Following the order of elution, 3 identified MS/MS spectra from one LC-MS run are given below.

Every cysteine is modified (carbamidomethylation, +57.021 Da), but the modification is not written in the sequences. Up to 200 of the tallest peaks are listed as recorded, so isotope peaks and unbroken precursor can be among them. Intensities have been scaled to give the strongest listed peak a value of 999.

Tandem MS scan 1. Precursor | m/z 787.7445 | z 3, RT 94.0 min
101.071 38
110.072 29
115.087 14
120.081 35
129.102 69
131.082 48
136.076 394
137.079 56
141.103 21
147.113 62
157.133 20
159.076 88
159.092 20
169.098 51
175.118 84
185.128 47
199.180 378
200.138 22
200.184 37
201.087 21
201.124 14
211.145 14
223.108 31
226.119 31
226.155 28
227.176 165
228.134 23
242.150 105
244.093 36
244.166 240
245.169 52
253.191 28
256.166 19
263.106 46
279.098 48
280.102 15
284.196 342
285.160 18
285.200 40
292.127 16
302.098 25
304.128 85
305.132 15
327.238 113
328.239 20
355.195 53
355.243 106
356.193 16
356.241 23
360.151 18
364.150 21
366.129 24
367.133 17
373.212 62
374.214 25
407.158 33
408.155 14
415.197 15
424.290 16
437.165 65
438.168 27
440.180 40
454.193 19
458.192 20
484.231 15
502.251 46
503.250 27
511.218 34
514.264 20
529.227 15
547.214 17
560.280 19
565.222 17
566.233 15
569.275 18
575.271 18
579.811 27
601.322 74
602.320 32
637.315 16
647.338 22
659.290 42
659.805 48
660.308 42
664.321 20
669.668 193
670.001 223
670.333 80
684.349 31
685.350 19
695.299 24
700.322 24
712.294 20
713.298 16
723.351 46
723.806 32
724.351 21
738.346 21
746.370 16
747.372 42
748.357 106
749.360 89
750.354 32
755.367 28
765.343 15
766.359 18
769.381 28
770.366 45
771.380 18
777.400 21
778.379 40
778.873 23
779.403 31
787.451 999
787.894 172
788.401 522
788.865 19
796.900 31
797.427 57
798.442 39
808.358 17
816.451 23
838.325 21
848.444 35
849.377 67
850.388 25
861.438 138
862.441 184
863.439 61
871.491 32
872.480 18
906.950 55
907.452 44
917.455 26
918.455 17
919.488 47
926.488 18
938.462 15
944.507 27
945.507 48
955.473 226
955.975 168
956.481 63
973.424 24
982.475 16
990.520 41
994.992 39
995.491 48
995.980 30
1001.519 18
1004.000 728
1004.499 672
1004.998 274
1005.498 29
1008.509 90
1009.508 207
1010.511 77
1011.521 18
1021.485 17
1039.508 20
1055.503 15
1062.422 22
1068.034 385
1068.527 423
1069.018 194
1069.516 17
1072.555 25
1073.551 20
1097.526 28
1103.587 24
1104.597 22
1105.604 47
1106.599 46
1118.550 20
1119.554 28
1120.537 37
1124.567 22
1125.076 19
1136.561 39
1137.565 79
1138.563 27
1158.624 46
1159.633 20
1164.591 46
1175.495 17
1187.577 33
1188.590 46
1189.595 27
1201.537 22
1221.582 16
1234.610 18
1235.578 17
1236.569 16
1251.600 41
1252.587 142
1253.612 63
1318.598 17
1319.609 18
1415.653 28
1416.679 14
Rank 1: LIGAPPGYVGYDEGGALTEAVRR, 0.90
Explained peaks: 1004.00 y19++, 1004.50 y19++ isotope, 1068.53 y21++ isotope, 136.08 Imm-Y, 1068.03 y21++, 199.18 a2+, 284.20 b3+, 1005.00 y19++ 2nd isotope, 955.47 y18++, 955.98 y18++ isotope, 227.18 b2+, 242.15 internal-IGA, 175.12 y1+, 956.48 y18++ 2nd isotope, 137.08 Imm-Y isotope, 906.95 y17++, 995.49 y19-H2O++ isotope, 1158.62 y11+, 907.45 y17++ isotope, 747.37 y14++, 285.20 b3+ isotope, 994.99 y19-H2O++, 200.18 a2+ isotope, 244.09 internal-EGG, 796.90 y15++, 226.12 internal-GAP, 1005.50 y19++ 3rd isotope, 579.81 y11++, 302.10 internal-DEG, 1124.57 y22++, 1159.63 y11+ isotope, 514.26 internal-PPGYV, 1039.51 y20++, 1125.08 y22++ isotope, 415.20 internal-PPGY
Likely also present: ASYDQFLM(+15.99)VEEPK, charge 2, m/z 786.87; its peaks: 147.11 y1+, 159.08 b2+, 244.17 y2+, 437.17 b4+, 502.25 y4+, 565.22 b5+, 601.32 y5+, 712.29 b6+, 748.36 y6+, 861.44 y7+, 1008.51 y8+, 1136.56 y9+, 1251.60 y10+

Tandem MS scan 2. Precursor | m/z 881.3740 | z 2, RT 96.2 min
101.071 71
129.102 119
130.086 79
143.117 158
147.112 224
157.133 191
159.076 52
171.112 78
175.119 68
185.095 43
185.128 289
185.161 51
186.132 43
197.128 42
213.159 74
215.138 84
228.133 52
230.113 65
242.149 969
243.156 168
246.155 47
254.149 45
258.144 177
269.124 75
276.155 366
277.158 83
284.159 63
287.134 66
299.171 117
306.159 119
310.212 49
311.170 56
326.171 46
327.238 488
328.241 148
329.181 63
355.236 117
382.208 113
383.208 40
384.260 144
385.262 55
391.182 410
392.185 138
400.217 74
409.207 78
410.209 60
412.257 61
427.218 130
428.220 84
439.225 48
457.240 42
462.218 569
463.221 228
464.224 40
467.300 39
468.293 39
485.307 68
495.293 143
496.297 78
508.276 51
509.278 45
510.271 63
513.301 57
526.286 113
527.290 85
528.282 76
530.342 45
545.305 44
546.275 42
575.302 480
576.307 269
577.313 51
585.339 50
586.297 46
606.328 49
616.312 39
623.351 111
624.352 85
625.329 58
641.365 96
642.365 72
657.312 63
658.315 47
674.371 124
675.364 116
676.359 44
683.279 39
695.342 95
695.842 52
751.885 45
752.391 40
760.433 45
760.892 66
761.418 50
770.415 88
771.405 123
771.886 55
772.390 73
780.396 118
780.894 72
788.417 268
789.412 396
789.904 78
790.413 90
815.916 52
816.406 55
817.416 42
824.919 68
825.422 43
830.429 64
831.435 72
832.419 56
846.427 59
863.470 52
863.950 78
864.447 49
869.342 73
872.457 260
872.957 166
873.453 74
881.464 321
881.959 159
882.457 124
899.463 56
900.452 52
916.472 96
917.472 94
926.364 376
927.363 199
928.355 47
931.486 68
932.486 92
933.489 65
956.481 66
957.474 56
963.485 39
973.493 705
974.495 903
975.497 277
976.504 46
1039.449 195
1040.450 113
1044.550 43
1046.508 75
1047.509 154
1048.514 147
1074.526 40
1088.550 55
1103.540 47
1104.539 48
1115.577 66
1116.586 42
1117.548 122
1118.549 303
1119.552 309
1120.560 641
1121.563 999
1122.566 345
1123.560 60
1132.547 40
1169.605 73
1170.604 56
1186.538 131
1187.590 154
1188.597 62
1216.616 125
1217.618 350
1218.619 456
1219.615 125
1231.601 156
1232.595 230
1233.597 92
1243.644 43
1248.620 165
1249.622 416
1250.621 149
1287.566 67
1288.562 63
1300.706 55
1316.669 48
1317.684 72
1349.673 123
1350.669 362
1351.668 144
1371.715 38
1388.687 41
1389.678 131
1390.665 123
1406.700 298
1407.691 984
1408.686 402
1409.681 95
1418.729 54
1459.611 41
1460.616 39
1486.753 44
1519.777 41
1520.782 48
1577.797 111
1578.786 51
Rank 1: STNGDTFLGGEDFDMR, 0.90
Explained peaks: 926.36 y8+, 927.36 y8+ isotope, 1039.45 y9+, 306.16 y2+, 1040.45 y9+ isotope, 869.34 y7+, 175.12 y1+, 1287.57 y11+, 1288.56 y11+ isotope, 1459.61 y13+, 683.28 y5+, 1460.62 y13+ isotope
Likely also present: LAGLGTQFGQNVLADEK, charge 2, m/z 880.96; its peaks: 147.11 y1+, 185.13 b2+, 242.15 b3+, 276.16 y2+, 355.24 b4+, 391.18 y3+, 412.26 b5+, 462.22 y4+, 513.30 b6+, 575.30 y5+, 641.37 b7+, 674.37 y6+, 788.42 y7+, 916.47 y8+, 973.49 y9+, 1120.56 y10+, 1248.62 y11+, 1349.67 y12+, 1519.78 y14+

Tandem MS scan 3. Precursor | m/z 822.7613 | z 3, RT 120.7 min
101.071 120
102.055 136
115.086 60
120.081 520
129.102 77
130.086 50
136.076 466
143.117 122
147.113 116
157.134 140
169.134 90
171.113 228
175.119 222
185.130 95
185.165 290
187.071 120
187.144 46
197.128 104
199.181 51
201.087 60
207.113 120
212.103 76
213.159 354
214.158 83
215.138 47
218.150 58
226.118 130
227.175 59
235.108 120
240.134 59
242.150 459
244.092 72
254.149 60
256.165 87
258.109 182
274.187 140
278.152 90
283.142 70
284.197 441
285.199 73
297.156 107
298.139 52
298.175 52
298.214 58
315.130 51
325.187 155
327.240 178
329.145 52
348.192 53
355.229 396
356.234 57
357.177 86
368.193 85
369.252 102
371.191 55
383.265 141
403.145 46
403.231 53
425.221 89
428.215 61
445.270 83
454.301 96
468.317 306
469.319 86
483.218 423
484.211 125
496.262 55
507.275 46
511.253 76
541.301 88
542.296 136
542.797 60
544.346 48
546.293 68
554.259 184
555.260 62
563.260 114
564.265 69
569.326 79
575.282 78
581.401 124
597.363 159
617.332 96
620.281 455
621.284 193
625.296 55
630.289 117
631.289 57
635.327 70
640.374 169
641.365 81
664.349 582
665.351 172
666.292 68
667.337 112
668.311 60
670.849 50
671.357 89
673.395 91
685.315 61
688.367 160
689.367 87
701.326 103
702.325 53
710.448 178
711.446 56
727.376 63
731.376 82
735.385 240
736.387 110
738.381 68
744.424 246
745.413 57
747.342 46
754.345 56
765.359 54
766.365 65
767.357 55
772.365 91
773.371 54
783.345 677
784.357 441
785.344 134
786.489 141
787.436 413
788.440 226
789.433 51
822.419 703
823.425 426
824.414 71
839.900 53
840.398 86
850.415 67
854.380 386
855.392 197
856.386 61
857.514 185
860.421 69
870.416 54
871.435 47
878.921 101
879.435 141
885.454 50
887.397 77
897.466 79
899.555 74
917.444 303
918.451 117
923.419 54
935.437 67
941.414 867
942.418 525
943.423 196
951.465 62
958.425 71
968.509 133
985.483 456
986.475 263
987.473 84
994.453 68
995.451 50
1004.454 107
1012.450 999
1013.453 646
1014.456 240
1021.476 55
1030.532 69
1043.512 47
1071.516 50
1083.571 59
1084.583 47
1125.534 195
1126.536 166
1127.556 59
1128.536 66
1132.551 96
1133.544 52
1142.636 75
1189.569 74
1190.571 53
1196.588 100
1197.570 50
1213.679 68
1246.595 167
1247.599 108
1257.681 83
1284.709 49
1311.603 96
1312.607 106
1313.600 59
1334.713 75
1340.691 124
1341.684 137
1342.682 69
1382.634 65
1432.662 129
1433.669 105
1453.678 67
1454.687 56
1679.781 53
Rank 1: VAAIIIEPVQGEGGFYSAPAAFMK, 0.99
Explained peaks: 664.35 y6+, 120.08 Imm-F, 136.08 Imm-Y, 242.15 b3+, 985.48 y9+, 355.23 b4+, 468.32 b5+, 735.39 y7+, 171.11 b2+, 710.45 b7+, 327.24 a4+, 665.35 y6+ isotope, 1246.60 y12+, 325.19 internal-PVQ, 102.06 Imm-E, 1432.66 y14+, 581.40 b6+, 143.12 a2+, 101.07 Imm-Q, 147.11 y1+, 736.39 y7+ isotope, 1247.60 y12+ isotope, 1433.67 y14+ isotope, 369.25 internal-AAII, 878.92 y17++, 1132.55 y10+, 278.15 y2+, 425.22 y3+, 256.17 internal-AAI, 469.32 b5+ isotope, 368.19 y7++, 214.16 a3+, 129.10 y1-H2O+, 511.25 internal-PVQGE, 1189.57 y11+, 244.09 internal-GEG, 240.13 internal-APA, 298.21 internal-AII, 356.23 b4+ isotope, 711.45 b7+ isotope, 496.26 y4+, 870.42 y17-NH3++, 1190.57 y11+ isotope, 315.13 internal-QGE, 130.09 y1-NH3+
Likely also present: LVAVADAFPQAADAIASAYGCEVR, charge 3, m/z 822.41; its peaks: 175.12 y1+, 213.16 b2+, 274.19 y2+, 284.20 b3+, 383.27 b4+, 403.23 y3+, 454.30 b5+, 563.26 y4+, 569.33 b6+, 620.28 y5+, 783.35 y6+, 787.44 b8+, 854.38 y7+, 941.41 y8+, 1012.45 y9+, 1125.53 y10+, 1311.60 y12+, 1340.69 b14+, 1382.63 y13+, 1453.68 y14+

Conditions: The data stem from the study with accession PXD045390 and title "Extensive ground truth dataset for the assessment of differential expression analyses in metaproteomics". The digesting enzyme was trypsin. Precursors were fragmented using HCD; instrument: Orbitrap Exploris 480.